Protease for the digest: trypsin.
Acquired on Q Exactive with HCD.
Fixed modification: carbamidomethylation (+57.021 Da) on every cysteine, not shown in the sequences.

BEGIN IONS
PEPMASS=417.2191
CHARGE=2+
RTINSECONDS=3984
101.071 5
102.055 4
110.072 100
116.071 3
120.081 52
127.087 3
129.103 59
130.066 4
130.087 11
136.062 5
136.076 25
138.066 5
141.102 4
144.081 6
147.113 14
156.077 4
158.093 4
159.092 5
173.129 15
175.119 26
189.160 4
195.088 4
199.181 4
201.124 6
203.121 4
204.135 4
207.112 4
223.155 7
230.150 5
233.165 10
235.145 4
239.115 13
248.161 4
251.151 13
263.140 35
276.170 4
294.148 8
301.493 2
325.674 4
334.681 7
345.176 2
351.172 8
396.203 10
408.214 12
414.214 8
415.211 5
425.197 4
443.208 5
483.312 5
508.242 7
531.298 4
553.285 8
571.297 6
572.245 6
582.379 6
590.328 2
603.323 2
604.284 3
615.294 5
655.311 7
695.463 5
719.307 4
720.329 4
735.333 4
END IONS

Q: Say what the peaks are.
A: 110.072 Imm-H | 120.081 Imm-F | 239.115 b2 | 263.140 y2 | 325.674 b6-18^2 | 334.681 b6^2 | 408.214 parent-18^2 | 415.211 a4 | 425.197 b4-18 | 443.208 b4 | 553.285 b5-18 | 571.297 b5

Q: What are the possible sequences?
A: HTGFKPF, probability 0.85 or anything else, probability 0.15

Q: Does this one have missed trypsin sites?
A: No missed cleavages.